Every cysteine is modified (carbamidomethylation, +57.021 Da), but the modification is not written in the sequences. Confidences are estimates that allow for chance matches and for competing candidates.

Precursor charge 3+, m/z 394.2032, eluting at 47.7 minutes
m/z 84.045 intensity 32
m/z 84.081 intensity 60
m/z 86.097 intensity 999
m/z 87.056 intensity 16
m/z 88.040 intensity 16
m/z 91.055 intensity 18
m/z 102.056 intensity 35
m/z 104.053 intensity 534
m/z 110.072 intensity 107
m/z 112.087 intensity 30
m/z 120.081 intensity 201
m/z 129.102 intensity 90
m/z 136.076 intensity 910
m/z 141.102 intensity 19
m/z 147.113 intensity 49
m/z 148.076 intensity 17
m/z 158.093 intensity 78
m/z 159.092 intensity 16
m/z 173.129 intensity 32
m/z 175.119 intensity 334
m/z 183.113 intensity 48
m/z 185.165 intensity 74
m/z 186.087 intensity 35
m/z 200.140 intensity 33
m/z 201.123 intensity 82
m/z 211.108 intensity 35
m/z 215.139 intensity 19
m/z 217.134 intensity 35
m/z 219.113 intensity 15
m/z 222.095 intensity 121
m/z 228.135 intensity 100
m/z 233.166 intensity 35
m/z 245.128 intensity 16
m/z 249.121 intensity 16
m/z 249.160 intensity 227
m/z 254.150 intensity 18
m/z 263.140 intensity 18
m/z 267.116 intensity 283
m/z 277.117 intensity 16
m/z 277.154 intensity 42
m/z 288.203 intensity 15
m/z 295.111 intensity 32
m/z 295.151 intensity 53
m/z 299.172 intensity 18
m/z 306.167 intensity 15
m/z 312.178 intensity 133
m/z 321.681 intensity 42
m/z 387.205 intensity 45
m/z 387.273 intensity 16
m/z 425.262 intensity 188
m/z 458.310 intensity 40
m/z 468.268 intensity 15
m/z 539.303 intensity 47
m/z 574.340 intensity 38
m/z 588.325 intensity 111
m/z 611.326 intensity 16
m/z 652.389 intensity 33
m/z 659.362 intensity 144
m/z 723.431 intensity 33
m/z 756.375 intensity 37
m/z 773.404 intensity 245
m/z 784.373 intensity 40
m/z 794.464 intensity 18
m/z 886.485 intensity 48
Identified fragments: 175.119 (y1), 312.178 (y2), 425.262 (y3), 588.325 (y4), 659.362 (y5), 773.404 (y6), 387.205 (y6^2), 886.485 (y7), 295.111 (b2), 158.093 (y1-NH3), 295.151 (y2-NH3), 756.375 (y6-NH3), 267.116 (a2), 186.087 (int NA), 200.140 (int LN-CO), 228.135 (int LN), 249.160 (int YL-CO), 277.154 (int YL), 299.172 (int LNA), 86.097 (L/I immonium), 87.056 (N immonium), 104.053 (M immonium), 110.072 (H immonium), 112.087 (R-NH3 immonium), 136.076 (Y immonium)
Call: MYLNAYLHR - 99%
PTMs: none | Calculated monoisotopic mass: 1179.5859 Da | Bond coverage: 7 of 8 | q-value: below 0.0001 | Protein match: HEAT repeat domain-containing protein (MXAN_7309, Q1CW01) | Residues: 226-234 | Stretches of unproven order: M1-Y2

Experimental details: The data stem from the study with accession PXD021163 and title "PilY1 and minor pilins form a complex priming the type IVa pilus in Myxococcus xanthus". The specimen is from Myxococcus xanthus DK 1622. The sample: strain: DK1622 derivative. The proteins were cleaved with trypsin. Mass spectrometer used: Q Exactive.